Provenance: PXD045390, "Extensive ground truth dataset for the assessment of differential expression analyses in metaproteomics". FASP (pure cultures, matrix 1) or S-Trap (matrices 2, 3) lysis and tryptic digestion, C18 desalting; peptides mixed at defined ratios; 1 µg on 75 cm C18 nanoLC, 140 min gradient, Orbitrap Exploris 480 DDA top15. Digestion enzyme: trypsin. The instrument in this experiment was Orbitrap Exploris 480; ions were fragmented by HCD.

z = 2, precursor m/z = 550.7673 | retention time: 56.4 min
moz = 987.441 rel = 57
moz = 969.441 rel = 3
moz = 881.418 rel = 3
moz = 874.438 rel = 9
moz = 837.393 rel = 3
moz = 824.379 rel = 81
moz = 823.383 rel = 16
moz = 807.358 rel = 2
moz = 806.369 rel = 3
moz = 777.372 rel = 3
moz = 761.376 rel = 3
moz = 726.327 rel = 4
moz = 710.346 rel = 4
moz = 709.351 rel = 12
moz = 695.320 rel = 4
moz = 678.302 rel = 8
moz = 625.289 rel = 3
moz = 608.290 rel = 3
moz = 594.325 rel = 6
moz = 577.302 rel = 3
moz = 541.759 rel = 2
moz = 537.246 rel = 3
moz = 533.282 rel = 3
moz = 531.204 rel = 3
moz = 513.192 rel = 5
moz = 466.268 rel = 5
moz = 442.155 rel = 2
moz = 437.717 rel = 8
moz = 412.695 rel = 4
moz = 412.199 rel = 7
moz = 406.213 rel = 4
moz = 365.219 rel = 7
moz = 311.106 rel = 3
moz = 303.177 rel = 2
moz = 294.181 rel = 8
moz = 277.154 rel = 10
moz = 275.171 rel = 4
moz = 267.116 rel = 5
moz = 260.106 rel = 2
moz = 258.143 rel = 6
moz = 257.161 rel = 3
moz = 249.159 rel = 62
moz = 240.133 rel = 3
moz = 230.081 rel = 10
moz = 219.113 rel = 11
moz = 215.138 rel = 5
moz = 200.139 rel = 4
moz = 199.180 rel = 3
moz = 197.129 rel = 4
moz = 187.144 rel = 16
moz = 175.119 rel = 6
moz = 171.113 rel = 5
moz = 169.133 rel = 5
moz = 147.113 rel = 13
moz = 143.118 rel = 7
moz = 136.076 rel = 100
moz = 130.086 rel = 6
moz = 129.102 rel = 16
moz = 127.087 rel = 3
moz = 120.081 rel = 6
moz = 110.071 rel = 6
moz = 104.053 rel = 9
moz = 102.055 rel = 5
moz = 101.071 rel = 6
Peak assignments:
m/z 101.07: imm(Q)
m/z 120.08: imm(F)
m/z 129.10: y1-H2O
m/z 130.09: y1-NH3
m/z 136.08: imm(Y)
m/z 147.11: y1
m/z 219.11: internal AF
m/z 249.16: a2
m/z 277.15: b2
m/z 294.18: y2
m/z 365.22: y3
m/z 412.70: y7++
m/z 466.27: y4
m/z 541.76: precursor-H2O++
m/z 577.30: y5-NH3
m/z 594.33: y5
m/z 709.35: y6
m/z 806.37: y7-H2O
m/z 807.36: b7
m/z 824.38: y7
m/z 987.44: y8
Suggested sequence: IYDDQTAFK
ID confidence: very high, 99%
PTMs: none
Elemental formula: C50H73N11O17
Calculated mass: 1099.5186 Da
Error: +1.3 ppm
Explained intensity: 66%
Bonds covered: 8 of 8
Observed mass: 1099.520 Da